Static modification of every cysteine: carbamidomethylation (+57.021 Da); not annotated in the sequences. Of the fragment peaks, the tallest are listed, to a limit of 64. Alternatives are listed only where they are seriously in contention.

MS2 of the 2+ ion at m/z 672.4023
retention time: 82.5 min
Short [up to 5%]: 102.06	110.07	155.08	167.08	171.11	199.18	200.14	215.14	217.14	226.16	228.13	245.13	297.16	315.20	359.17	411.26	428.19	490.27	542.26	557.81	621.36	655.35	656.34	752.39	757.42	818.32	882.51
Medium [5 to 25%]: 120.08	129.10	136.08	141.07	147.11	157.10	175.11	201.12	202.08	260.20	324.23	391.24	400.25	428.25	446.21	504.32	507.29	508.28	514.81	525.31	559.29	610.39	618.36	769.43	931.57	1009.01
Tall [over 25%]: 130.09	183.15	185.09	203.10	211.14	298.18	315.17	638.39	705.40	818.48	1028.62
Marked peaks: y1-H2O at 129.10, y1-NH3 at 130.09, y1 at 147.11, a2 at 175.11, int(IP-CO) at 183.15, b2-H2O at 185.09, int(NI-CO) at 200.14, int(LS) at 201.12, int(SN) at 202.08, b2 at 203.10, int(IP) at 211.14, int(TI) at 215.14, int(IM-CO) at 217.14, int(NI) at 228.13, int(IM) at 245.13, y2 at 260.20, int(LSN-H2O) at 297.16, b3-H2O at 298.18, int(LSN) at 315.17, int(IPI) at 324.23, int(NIM) at 359.17, y3 at 391.24, int(PILS) at 411.26, int(ILSN) at 428.25, int(SNIM) at 446.21, y4 at 504.32, y9 2+ at 514.81, int(PILSN) at 525.31, y5 at 618.36, int(PILSNI) at 638.39, y6 at 705.40, y7 at 818.48, y8 at 931.57, y9 at 1028.62
Sequences that fit: {"TTIPILSNIMLK": "99%"}
Elemental formula: C61H110N14O17S
Precursor error: +0.5 ppm
Matched intensity: 81%
Backbone bonds with an ion: 10 of 11

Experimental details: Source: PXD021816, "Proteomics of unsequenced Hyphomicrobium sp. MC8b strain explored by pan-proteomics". The material is from Hyphomicrobium sp. MC8b. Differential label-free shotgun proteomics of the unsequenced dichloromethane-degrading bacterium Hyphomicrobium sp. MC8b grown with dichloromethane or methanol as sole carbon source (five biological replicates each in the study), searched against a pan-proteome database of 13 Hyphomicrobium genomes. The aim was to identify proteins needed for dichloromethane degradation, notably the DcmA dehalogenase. Cell pellets lysed in LDS buffer with bead beating; short SDS-PAGE, single gel band in-gel trypsin digestion; nanoLC C18 90-min gradient on Q Exactive HF, Top20 data-dependent HCD, label-free quantification. The sample: strain: MC8b; material: cells; medium: mineral minimal medium; time: exponential phase; genome: PRJEB40967. Proteins were cut into peptides with trypsin. Spectra from Q Exactive HF.